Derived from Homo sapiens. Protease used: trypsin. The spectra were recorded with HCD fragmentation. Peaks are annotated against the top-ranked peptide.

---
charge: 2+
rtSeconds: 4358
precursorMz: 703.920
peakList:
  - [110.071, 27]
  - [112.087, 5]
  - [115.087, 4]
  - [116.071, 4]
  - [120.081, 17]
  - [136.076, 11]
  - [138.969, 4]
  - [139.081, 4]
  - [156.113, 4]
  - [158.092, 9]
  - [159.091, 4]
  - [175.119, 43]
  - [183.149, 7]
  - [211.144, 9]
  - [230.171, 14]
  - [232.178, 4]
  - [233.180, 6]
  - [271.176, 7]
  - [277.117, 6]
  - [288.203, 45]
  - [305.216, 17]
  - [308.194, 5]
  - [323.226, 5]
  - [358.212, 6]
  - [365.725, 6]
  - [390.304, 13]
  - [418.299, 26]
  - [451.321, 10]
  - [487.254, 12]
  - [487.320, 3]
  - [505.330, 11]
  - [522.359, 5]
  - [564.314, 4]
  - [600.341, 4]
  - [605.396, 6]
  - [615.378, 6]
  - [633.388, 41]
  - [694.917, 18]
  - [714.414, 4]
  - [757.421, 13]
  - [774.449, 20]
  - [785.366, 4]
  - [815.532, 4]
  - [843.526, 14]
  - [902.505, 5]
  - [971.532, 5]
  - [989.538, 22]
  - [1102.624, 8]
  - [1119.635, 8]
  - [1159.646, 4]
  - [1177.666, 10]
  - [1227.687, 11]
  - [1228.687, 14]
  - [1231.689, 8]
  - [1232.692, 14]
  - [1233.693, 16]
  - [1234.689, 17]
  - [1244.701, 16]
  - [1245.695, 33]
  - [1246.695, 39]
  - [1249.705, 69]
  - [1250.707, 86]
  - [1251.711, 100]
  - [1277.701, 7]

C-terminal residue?
Arginine, R.

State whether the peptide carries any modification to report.
Yes. Modification list: a TMTpro tag on the N-terminus.

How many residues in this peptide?
9 residues in total.

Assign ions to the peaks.
immonium R-NH3 = 112.087; immonium F = 120.081; y1-NH3 = 158.092; y1 = 175.119; y2-NH3 = 271.176; y2 = 288.203; intact tag = 305.216; PLF internal = 358.212; a1 = 390.304; b1 = 418.299; PLFE internal = 487.254; b2-H2O = 487.320; b2 = 505.330; y4 = 564.314; PLFEL internal = 600.341; a3 = 605.396; b3-H2O = 615.378; b3 = 633.388; p-H2O++ = 694.917; y6-NH3 = 757.421; y6 = 774.449; a5 = 815.532; b5 = 843.526; y7 = 902.505; y8-H2O = 971.532; y8 = 989.538; b7 = 1119.635

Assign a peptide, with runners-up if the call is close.
(tmtpro)-LSQPLFELR
Probability: 99%

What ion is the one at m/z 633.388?
It is b3 at m/z 633.388: the first 3 residues (LSQ), charge 1+.

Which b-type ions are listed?
b1, b2, b3, b5 and b7.

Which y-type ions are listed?
y1, y2, y4, y6, y7 and y8.

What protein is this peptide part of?
Autophagy-related protein 2 homolog A (ATG2A, Q2TAZ0), residues 1204 to 1212.